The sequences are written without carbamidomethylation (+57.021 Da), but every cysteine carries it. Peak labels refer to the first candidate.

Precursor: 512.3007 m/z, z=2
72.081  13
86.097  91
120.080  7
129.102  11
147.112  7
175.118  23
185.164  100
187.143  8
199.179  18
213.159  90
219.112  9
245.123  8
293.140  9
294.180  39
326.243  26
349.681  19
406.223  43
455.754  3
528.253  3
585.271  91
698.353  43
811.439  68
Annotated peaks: 72.081 V immonium; 86.097 L/I immonium; 175.118 y1+; 185.164 a2+; 213.159 b2+; 293.140 y5++; 326.243 b3+; 349.681 y6++; 406.223 y7++; 455.754 y8++; 528.253 y4+; 585.271 y5+; 698.353 y6+; 811.439 y7+
Top candidate: LVLIGHSER, 0.99
Calculated monoisotopic mass: 1022.5873 Da; Mass error: -0.4 ppm; Protein: Triosephosphate isomerase (tpiA, Q88DV4); Precursor neutral mass: 1022.587 Da

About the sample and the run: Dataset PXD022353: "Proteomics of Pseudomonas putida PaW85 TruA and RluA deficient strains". The sample analysed here came from Pseudomonas putida KT2440. The protein sample was treated with trypsin for digestion. Acquired on LTQ Orbitrap XL.